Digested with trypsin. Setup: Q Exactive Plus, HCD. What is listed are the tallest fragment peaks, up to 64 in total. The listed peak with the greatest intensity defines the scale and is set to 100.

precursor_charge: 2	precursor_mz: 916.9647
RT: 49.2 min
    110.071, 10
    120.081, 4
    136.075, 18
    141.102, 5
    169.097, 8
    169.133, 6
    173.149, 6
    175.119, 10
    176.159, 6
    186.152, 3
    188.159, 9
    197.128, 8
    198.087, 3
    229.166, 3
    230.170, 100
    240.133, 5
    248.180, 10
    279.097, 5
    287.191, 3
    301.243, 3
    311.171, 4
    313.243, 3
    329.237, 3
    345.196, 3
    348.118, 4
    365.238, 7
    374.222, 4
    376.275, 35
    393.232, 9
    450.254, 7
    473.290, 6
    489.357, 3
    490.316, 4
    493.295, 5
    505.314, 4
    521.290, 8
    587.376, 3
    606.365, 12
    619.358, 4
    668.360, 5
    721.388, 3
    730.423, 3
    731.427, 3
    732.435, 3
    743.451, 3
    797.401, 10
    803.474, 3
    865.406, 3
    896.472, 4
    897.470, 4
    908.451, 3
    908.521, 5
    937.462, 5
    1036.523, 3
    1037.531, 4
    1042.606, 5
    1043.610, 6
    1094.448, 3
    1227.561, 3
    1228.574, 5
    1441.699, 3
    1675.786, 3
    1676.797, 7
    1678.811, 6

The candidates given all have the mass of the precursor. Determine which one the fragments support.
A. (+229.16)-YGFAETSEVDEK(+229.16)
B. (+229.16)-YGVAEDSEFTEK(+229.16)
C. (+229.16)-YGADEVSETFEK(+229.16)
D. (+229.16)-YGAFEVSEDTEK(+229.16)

Select D ((+229.16)-YGAFEVSEDTEK(+229.16)). Matched b and y ion counts: 7 for A, 6 for B, 5 for C and 13 for D.

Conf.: high
Identified fragments: 120.081 Imm-F; 136.075 Imm-Y; 230.170 cleaved tag; 365.238 a1; 376.275 y1; 393.232 b1; 450.254 b2; 493.295 a3; 505.314 y2; 521.290 b3; 606.365 y3; 668.360 b4; 721.388 y4; 797.401 b5; 896.472 b6; 897.470 b6 isotope; 908.451 p-17^2+; 937.462 y6; 1036.523 y7; 1227.561 b9